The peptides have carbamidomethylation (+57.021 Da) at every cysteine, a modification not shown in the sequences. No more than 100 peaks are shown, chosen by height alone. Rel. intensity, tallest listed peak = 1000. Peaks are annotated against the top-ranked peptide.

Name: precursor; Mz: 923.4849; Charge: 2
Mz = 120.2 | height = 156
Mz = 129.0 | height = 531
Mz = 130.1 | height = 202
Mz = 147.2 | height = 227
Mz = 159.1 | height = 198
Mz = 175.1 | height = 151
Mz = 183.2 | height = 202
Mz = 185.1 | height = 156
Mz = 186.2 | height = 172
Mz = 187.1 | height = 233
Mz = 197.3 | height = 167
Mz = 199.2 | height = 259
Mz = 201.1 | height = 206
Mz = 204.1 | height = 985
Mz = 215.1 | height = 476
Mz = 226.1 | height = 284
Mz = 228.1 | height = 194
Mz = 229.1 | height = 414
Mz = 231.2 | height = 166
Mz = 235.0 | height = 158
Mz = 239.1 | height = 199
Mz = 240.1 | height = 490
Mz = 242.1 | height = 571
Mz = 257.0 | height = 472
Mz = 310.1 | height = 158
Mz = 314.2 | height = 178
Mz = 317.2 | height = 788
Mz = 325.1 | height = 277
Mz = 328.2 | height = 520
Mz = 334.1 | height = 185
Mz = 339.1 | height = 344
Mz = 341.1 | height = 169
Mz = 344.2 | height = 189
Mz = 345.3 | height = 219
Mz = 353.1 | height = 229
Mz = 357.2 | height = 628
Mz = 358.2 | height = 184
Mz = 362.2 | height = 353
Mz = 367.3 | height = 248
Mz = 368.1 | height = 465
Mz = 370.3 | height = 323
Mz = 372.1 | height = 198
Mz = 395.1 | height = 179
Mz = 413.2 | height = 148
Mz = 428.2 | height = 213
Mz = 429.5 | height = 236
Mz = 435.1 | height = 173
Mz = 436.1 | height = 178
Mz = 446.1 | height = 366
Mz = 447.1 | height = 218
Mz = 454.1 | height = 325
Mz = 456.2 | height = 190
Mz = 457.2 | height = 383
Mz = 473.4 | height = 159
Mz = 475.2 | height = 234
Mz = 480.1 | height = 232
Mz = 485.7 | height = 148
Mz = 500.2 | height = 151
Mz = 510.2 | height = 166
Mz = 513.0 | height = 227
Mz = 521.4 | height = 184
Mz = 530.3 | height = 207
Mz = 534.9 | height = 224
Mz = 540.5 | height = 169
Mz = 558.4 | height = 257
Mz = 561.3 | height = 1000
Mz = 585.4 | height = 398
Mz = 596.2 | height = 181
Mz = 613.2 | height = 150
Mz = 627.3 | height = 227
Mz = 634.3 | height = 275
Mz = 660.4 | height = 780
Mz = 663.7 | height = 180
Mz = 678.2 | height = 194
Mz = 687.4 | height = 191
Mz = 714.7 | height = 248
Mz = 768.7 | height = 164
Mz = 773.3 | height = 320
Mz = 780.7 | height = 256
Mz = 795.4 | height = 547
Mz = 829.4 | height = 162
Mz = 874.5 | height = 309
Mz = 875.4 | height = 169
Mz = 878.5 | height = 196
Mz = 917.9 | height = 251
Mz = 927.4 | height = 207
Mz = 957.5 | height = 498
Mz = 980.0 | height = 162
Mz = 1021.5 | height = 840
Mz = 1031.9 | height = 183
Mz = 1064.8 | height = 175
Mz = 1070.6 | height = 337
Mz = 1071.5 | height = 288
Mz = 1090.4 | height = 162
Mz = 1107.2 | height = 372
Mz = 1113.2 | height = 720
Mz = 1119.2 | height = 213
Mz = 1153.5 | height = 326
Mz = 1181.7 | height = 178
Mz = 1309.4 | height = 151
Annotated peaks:
561.3	y5
204.1	y2
1021.5	y9
317.2	y3
660.4	y6
129.0	y1-H2O
328.2	b3
215.1	b2
874.5	y8
187.1	a2 or y2-NH3
147.2	y1
428.2	a4 or y4-H2O
456.2	b4
186.2	y2-H2O
875.4	y8 13C
310.1	b3-H2O
Possible identities:
#1 VDLQQQIM(+15.99)TIVDELGK (prob. 0.99)
Mods: oxidation on M8
Formula: C79H136N20O28S
Error: -0.1 ppm
Matched intensity: 26%
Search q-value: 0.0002
Measured neutral mass: 1844.955 Da
Order not shown by the fragments: V1-D2, Q5-I7, T9-I10, D12-E13

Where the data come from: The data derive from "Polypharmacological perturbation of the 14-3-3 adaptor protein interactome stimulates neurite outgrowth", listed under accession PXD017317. The sample comes from Rattus norvegicus. Experimental condition: material: cortical neuron lysate; time: 7 days in vitro; extract: GST-14-3-3 epsilon pull-down. Protease used: trypsin. The instrument in this experiment was Orbitrap Fusion. The fragment scans are low resolution (about ±0.5 m/z).